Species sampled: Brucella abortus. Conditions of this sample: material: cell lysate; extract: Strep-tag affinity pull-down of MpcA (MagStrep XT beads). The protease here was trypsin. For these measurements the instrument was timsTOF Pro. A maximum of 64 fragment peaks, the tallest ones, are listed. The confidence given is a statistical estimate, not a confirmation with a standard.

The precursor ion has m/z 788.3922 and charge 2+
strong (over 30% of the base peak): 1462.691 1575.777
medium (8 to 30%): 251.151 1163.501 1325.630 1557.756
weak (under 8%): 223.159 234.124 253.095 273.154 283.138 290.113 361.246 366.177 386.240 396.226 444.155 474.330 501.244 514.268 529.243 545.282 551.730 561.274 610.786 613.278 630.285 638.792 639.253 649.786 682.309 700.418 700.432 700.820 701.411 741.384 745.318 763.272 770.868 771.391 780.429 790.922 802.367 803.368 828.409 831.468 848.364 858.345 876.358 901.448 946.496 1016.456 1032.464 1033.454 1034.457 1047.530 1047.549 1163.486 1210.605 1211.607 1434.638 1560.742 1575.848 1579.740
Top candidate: IHDYTDMPEITLK
Probability: 99%
Modified residues: none
Molecular formula: C70H110N16O23S
Calculated mass: 1574.7650 Da
Mass error: +3.0 ppm
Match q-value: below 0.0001
Protein: Inorganic pyrophosphatase (ppa, Q57AR2)
Taxon: Brucella abortus
Neutral mass: 1574.770 Da
Fragment matches:
361.246 y(3)
474.330 y(4)
700.418 y(6)
831.468 y(7)
946.496 y(8)
1210.605 y(10)
1325.630 y(11)
1462.691 y(12)
251.151 b(2)
366.177 b(3)
529.243 b(4)
630.285 b(5)
745.318 b(6)
876.358 b(7)
551.730 b(9)^2+
858.345 b(7)-H2O
649.786 b(11)-H2O^2+
223.159 a(2)
501.244 a(4)
848.364 a(7)
1575.777 parent